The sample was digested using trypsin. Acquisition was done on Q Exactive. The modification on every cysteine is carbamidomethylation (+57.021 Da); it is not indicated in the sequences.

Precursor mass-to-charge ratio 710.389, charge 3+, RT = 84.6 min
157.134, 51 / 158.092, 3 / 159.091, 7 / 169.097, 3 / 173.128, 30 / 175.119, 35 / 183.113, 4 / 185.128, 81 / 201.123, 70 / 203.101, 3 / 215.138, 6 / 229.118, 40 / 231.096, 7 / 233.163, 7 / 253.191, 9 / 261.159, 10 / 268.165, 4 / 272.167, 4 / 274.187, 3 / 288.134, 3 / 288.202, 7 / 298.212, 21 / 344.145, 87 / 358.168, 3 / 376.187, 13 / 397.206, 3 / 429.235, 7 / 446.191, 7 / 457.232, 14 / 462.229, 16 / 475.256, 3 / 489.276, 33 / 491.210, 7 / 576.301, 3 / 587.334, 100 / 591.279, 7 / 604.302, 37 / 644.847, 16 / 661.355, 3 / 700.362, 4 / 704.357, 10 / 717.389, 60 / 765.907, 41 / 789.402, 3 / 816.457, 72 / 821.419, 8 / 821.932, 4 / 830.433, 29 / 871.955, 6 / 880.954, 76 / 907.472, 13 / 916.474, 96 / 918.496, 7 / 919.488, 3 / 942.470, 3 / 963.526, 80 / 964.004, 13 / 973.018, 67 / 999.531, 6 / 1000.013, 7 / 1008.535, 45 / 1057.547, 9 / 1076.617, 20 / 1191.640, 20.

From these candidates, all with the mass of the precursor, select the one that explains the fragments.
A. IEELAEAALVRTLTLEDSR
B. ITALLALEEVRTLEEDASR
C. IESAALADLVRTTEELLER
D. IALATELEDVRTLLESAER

Selected: D, IALATELEDVRTLLESAER. b and y ions matched to peaks: 2 for A, 3 for B, 2 for C and 15 for D.

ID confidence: secure
Ions assigned: 587.33 = y10^2, 916.47 = y16^2, 344.15 = internal-EDV, 185.13 = b2, 880.95 = y15^2, 973.02 = y17^2, 157.13 = a2, 1008.54 = y18^2, 765.91 = y13^2, 175.12 = y1, 830.43 = y14^2, 298.21 = b3, 644.85 = y11^2, 462.23 = y4, 457.23 = internal-LEDV, 907.47 = y16-H2O^2, 964.00 = y17-H2O^2, 704.36 = y6, 821.42 = y14-H2O^2, 591.28 = y5, 918.50 = y8, 1000.01 = y18-NH3^2, 231.10 = internal-TE, 999.53 = y18-H2O^2, 871.96 = y15-H2O^2, 215.14 = internal-TL, 700.36 = y12-H2O^2, 158.09 = y1-NH3, 203.10 = internal-TE-CO, 358.17 = y3-NH3